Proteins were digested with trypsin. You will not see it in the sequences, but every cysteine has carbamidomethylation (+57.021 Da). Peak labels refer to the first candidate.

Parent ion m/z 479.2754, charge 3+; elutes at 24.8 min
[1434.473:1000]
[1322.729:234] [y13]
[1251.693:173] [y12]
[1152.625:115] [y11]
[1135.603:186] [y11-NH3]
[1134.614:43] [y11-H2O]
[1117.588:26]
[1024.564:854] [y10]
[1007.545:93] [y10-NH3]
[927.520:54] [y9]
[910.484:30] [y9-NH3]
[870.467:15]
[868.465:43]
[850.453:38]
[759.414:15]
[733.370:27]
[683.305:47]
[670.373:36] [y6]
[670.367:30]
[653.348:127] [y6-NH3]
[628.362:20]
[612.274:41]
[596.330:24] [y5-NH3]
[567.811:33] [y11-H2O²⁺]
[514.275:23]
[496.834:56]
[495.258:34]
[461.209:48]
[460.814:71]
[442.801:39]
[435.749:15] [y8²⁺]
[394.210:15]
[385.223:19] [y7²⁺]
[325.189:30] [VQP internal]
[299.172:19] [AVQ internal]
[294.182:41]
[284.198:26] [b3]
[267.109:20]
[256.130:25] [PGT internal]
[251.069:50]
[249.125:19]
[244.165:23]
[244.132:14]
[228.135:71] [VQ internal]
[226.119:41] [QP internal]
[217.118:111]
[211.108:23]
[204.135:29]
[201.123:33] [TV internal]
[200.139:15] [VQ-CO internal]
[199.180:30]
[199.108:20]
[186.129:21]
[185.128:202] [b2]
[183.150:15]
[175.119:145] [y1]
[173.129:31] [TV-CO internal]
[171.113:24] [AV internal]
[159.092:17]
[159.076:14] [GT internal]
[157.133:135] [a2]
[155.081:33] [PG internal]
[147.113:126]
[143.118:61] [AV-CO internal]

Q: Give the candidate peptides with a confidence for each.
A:
- IAVQPGTVGPQGRR | 99%

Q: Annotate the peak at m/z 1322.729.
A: m/z 1322.729 is assigned as y13, that is, the last 13 residues (AVQPGTVGPQGRR), charge 1+.

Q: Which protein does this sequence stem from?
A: Collagen alpha-2(IV) chain (COL4A2, P08572), residues 1397 to 1410.